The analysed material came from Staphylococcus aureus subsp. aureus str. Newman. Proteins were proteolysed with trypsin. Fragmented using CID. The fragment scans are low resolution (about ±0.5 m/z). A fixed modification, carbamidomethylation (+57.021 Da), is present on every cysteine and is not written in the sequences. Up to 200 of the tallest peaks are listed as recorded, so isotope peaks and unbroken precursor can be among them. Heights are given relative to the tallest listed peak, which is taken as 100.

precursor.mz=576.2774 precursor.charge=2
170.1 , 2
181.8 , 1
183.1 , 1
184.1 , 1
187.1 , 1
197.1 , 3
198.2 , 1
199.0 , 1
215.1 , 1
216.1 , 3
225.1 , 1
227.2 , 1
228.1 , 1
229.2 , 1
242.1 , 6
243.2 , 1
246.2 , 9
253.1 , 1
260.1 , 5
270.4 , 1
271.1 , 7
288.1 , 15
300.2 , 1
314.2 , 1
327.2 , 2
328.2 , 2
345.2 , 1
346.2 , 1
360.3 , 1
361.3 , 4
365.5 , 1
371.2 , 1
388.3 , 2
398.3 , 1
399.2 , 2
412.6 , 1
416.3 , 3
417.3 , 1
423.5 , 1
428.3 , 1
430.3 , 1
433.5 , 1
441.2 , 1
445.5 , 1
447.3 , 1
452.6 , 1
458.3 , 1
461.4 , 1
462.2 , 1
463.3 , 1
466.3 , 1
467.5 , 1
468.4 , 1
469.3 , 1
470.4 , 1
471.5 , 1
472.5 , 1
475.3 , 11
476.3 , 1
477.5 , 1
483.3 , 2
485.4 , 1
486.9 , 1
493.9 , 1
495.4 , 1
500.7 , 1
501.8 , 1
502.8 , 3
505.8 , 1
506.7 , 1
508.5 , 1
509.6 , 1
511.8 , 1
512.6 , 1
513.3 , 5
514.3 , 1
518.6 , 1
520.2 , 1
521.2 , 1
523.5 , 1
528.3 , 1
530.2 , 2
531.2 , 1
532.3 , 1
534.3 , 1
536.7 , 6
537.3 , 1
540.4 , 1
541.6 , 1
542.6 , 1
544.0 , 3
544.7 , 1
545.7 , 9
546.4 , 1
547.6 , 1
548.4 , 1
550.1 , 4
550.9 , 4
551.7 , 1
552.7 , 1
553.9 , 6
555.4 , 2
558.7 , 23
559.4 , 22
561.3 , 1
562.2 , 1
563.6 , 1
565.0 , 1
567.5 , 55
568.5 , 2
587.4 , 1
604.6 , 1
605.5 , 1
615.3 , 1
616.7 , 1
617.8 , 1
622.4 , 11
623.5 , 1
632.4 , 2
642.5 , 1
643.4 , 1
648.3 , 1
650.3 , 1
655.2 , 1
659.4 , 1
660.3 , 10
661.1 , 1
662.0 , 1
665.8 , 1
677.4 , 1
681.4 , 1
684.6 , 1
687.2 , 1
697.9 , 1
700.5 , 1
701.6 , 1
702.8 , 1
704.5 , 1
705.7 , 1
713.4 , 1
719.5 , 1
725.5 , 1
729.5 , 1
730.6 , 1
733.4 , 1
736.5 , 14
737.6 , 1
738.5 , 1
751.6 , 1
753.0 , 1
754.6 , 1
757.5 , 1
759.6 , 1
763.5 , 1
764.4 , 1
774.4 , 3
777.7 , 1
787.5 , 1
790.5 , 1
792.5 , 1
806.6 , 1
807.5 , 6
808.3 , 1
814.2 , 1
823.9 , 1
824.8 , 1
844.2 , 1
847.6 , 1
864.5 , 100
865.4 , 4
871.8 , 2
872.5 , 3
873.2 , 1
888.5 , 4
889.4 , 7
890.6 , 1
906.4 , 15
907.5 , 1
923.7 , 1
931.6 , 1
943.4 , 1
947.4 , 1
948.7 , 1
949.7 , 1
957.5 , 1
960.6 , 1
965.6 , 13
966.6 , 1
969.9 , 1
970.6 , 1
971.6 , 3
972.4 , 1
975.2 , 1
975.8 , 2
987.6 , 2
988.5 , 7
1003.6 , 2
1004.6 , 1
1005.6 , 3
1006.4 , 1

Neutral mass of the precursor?
The neutral mass is 1150.540 Da, from (m/z − 1.00728) × 2.

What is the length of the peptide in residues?
10 residues in total.

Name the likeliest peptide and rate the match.
1. WTGANFNDVK: almost certain

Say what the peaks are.
m/z 246.2: y(2)
m/z 361.3: y(3)
m/z 475.3: y(4)
m/z 622.4: y(5)
m/z 736.5: y(6)
m/z 807.5: y(7)
m/z 864.5: y(8)
m/z 965.6: y(9)
m/z 288.1: b(2)
m/z 416.3: b(4)
m/z 530.2: b(5)
m/z 906.4: b(8)
m/z 1005.6: b(9)
m/z 271.1: b(2)-NH3
m/z 327.2: b(3)-H2O
m/z 513.3: b(5)-NH3
m/z 660.3: b(6)-NH3
m/z 774.4: b(7)-NH3
m/z 888.5: b(8)-H2O
m/z 889.4: b(8)-NH3
m/z 988.5: b(9)-NH3
m/z 260.1: a(2)
m/z 388.3: a(4)
m/z 567.5: precursor-H2O++
m/z 417.3: b(4) isotope
m/z 476.3: y(4) isotope
m/z 514.3: b(5)-NH3 isotope
m/z 531.2: b(5) isotope
m/z 623.5: y(5) isotope
m/z 737.6: y(6) isotope
m/z 808.3: y(7) isotope
m/z 865.4: y(8) isotope
m/z 890.6: b(8)-NH3 isotope
m/z 907.5: b(8) isotope
m/z 966.6: y(9) isotope
m/z 1006.4: b(9) isotope

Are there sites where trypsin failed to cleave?
There are none.

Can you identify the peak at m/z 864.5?
The ion at m/z 864.5 is y(8), corresponding to the last 8 residues (GANFNDVK), charge 1+.

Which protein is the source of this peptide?
Bifunctional autolysin (atl, A0A0H3K7X7), residues 1049 to 1058.

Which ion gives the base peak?
Ion: y(8). m/z: 864.5. Corresponds to the last 8 residues (GANFNDVK), charge 1+.